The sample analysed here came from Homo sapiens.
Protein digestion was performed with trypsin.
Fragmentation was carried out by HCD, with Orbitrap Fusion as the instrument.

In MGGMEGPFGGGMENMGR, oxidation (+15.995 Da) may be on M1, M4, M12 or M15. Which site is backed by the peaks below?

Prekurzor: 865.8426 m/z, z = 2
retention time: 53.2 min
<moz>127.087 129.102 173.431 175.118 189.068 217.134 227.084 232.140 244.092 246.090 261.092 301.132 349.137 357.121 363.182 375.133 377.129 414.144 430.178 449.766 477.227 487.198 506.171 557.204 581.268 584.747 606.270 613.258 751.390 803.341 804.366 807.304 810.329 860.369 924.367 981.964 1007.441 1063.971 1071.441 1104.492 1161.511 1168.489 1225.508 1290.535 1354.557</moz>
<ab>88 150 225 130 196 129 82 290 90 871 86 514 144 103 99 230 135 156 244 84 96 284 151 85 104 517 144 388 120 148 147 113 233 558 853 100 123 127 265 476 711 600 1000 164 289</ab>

The site is M12: MGGMEGPFGGGM(+15.99)ENMGR. Looking at y_3 at 363.182, y_4 at 477.227 and y_5 at 606.270, the match is with M12, not with M15. y_9 at 924.367, y_11 at 1168.489 and y_12 at 1225.508 can be explained by M12 but not by M4. The ion evidence from b_3 at 246.090, y_9 at 924.367 and y_12 at 1225.508 matches a modified M12 and not a modification on M1.

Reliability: secure, 99%
Assignments:
  1225.51 y_12
  246.09 b_3
  924.37 y_9
  1161.51 y_12-64
  1168.49 y_11
  860.37 y_9-64
  584.75 y_11^2+
  1104.49 y_11-64
  613.26 y_12^2+
  232.14 y_2
  1354.56 y_13
  1071.44 y_10
  810.33 y_7
  375.13 int. ENM
  189.07 b_2
  506.17 b_5
  803.34 y_8-64
  349.14 a_4
  606.27 y_5
  377.13 b_4
  175.12 y_1
  1007.44 y_10-64
  807.30 b_8
  357.12 int. ENM-18
  363.18 y_3
  477.23 y_4
  244.09 int. EN
  261.09 int. ME